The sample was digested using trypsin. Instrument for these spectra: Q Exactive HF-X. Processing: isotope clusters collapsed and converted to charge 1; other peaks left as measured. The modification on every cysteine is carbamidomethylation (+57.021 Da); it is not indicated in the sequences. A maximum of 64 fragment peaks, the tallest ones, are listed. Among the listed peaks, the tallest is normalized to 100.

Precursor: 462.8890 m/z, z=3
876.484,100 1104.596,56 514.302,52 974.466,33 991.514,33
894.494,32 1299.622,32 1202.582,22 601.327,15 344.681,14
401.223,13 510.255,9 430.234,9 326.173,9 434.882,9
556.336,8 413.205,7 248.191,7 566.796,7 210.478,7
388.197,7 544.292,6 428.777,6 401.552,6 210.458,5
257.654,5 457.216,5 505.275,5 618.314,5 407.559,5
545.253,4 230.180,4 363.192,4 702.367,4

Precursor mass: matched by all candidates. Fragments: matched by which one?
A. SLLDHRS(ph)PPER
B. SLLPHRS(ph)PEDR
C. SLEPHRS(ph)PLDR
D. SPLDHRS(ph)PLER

Chosen: D (SPLDHRS(ph)PLER). Counting the matched b and y ions gives 1 for A, 1 for B, 1 for C and 7 for D.

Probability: 98%
Explained peaks:
mz,ion
257.654,y4++
326.173,internal PLD
344.681,b6-H2O++
388.197,b7-H3PO4++
413.205,b4
430.234,precursor-H3PO4+++
457.216,precursor-NH3+++
514.302,y4
545.253,y8++
601.327,y10-H3PO4++
876.484,y7-H3PO4
974.466,y7
991.514,y8-H3PO4
1104.596,y9-H3PO4
1202.582,y9
1299.622,y10